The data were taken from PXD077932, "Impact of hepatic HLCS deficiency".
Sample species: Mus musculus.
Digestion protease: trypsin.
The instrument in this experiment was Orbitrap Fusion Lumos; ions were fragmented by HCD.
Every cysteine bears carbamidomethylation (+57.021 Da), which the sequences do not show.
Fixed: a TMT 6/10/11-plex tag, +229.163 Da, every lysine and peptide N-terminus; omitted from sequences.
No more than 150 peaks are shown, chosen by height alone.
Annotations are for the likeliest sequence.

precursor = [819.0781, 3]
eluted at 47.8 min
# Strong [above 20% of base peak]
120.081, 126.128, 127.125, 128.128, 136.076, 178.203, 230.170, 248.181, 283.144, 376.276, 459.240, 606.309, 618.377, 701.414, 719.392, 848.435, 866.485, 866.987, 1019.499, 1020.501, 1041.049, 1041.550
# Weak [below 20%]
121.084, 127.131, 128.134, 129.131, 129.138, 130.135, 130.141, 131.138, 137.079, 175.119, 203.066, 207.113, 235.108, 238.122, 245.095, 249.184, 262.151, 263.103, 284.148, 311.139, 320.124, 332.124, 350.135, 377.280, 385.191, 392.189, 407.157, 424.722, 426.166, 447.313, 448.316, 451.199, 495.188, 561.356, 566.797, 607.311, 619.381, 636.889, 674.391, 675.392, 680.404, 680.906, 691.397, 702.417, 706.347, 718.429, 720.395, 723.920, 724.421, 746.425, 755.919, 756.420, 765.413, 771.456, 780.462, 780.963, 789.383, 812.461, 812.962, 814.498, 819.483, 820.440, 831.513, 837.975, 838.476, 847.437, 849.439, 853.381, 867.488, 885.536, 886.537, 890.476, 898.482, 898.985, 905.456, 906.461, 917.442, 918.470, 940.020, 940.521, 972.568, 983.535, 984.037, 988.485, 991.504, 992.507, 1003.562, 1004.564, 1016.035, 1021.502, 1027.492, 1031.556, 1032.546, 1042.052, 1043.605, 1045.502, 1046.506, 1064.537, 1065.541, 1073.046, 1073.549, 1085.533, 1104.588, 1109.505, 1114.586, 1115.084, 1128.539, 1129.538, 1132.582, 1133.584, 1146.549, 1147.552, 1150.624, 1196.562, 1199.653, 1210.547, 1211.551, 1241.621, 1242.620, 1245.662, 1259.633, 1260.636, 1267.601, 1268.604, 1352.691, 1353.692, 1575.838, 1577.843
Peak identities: y1 +R at 175.119 | y2 +S at 262.151 | y7 at 853.381 | y10 +GAQ at 1109.505 | y11 +T at 1210.547 | b3 +GGD at 459.240 | b4 +F at 606.309 | b5 +L at 719.392 | b6 +E at 848.435 | b7 +G at 905.456 | b8 +N at 1019.499 | b9 +I at 1132.582 | b10 +I at 1245.662 | a5 at 691.397 | a6 at 820.440 | a8 at 991.504 | a9 at 1104.588 | internal GDF at 320.124 | immonium F at 120.081 | tag ion at 230.170 | reporter at 126.128 | reporter at 127.125 | reporter at 127.131 | reporter at 128.128 | reporter at 128.134 | reporter at 129.131 | reporter at 129.138 | reporter at 130.135 | reporter at 130.141 | reporter at 131.138 | immonium F 13C at 121.084 | b4 13C at 607.311 | b5 13C at 720.395 | b6 13C at 849.439 | b7 13C at 906.461 | a8 13C at 992.507 | b8 13C at 1020.501 | b8 13C2 at 1021.502 | b9 13C at 1133.584 | y11 13C at 1211.551
Peptide: GGDFLEGNIITGAQM[+31.9898]SQVNSR
Confidence: 90%
Not ruled out: none
Chemical formula: C99[13C]4H168N29[15N]O37S
Theoretical neutral mass: 2454.2012 Da
Matched intensity: 34%
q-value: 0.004
Measured neutral mass: 2454.212 Da
Residues whose order the peaks leave open: G1-D3, G12-Q14, M15-N19